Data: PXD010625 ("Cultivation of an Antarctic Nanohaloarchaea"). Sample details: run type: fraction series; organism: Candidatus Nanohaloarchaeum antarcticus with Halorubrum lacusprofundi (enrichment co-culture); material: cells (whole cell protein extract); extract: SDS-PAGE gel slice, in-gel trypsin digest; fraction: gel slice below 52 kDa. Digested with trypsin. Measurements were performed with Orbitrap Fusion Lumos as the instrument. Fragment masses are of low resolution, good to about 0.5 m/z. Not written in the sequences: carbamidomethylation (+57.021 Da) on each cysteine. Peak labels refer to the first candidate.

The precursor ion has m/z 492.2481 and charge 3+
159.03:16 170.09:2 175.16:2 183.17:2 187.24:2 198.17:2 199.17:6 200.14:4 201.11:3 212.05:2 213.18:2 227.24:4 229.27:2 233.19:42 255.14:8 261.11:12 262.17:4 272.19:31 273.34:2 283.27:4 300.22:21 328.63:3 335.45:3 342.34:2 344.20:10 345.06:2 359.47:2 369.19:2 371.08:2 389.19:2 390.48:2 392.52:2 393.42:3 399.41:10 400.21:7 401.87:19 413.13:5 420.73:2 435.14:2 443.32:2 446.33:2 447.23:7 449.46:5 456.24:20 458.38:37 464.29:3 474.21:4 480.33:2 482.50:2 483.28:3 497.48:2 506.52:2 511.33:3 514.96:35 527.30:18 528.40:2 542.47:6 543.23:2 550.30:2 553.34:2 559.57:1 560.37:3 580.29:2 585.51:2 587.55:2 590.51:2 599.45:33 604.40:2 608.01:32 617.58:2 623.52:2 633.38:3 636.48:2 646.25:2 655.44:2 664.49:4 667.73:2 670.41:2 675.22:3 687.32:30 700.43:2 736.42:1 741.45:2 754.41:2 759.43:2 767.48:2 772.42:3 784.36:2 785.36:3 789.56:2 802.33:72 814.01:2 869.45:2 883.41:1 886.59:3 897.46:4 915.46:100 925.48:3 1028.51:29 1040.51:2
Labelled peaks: y(1) +R (175.16), y(3) +HS (399.41), y(4) +G (456.24), y(5) +A (527.30), y(6) +C (687.32), y(6) 2+ (344.20), y(7) +D (802.33), y(7) 2+ (401.87), y(8) +L (915.46), y(8) 2+ (458.38), y(9) +L (1028.51), y(9) 2+ (514.96), y(10) 2+ +W (608.01), y(11) 2+ +L (664.49), b(2) +FL (261.11), b(3) +W (447.23), b(4) +L (560.37), y(7)-NH3 (785.36), y(8)-H2O (897.46), a(2) (233.19), y(8)-H2O 3+ or y(8)-NH3 3+ (300.22), W immonium (159.03), y(5) isotope (528.40)
Peptide: FLWLLDCAGHSR
Estimated confidence: 99%
Molecular formula: C67H99N19O17S
Calculated monoisotopic mass: 1473.7187 Da
Precursor error: +2.6 ppm
Matched intensity: 68%
Bond coverage: 10 of 11
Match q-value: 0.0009
Measured neutral mass: 1473.722 Da
Order not fixed by the main ion series: H10-S11